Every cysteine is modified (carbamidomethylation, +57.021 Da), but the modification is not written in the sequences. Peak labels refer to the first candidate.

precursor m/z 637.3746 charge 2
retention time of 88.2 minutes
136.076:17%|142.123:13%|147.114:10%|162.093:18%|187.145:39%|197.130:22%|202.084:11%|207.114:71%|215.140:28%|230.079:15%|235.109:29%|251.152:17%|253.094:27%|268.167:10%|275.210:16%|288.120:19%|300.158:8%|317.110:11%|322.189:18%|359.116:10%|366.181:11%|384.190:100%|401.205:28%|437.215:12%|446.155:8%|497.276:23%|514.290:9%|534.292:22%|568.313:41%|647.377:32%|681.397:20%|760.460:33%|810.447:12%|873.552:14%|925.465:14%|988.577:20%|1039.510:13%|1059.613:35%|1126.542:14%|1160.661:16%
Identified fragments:
147.114  y_1
187.145  a_2
197.130  b_2-H2O
215.140  b_2
268.167  b_3-H2O
275.210  y_2
288.120  int. TAD
300.158  int. ADI
401.205  b_4
514.290  b_5
534.292  y_5
647.377  y_6
760.460  y_7
873.552  y_8
988.577  y_9
1059.613  y_10
1160.661  y_11
Best candidate: ITADIILSGDKK (99%)
Modified residues: none
Elemental formula: C56H100N14O19
Calculated mass: 1272.7289 Da
Mass error: +4.5 ppm
Bond coverage: 9 of 11
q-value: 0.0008
Neutral mass: 1272.735 Da
Specificity: one end was not made by the enzyme

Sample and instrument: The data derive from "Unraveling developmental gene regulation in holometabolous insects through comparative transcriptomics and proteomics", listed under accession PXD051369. Taxonomy: Bombyx mori. Recorded for this sample: material: whole animal; time: egg, freshly laid (white); stage: egg. The peptides come from proteins digested with trypsin. For these measurements the instrument was Orbitrap Exploris 480 and fragmentation was done by HCD.